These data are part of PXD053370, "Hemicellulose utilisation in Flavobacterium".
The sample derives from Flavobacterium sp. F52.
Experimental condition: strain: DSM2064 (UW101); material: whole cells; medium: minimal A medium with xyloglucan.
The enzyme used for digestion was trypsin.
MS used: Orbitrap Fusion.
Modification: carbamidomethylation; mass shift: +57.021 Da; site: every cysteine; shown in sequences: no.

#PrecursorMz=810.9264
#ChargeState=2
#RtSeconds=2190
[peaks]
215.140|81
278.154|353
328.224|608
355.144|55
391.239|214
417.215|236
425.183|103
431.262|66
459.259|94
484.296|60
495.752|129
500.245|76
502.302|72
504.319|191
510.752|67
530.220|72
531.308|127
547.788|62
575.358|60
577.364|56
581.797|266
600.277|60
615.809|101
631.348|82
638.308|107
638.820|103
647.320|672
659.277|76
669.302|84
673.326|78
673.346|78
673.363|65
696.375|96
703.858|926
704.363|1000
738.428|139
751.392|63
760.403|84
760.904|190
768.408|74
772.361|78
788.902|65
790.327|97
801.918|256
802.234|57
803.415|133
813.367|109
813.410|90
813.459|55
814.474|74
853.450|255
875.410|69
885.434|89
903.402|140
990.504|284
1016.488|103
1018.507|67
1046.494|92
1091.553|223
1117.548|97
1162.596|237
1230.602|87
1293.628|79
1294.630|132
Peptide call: TIIMATHDYALLMK
Posterior probability: 0.85
Alternatives: TILMATHDYALLMK 0.15
Modified residues: none | Molecular formula: C73H121N17O20S2 | Matched intensity: 71% | Bonds covered: 12 of 13 | Neutral mass: 1619.838 Da
Matched peaks (first sequence): b2 (215.14); y2 (278.15); b3 (328.22); y3 (391.24); internal-IMAT (417.22); b4 (459.26); y8^2 (495.75); y4 (504.32); y5 (575.36); y10^2 (581.80); b11^2 (615.81); b6 (631.35); y11-H2O^2 (638.31); y11^2 (647.32); y12^2 (703.86); y12^2 iso1 (704.36); y6 (738.43); y13-H2O^2 (751.39); y13^2 (760.40); b7 (768.41); p-H2O^2 (801.92); y7 (853.45); y8 (990.50); a9 (1018.51); b9 (1046.49); y9 (1091.55); b10 (1117.55); y10 (1162.60); b11 (1230.60); y11 (1293.63)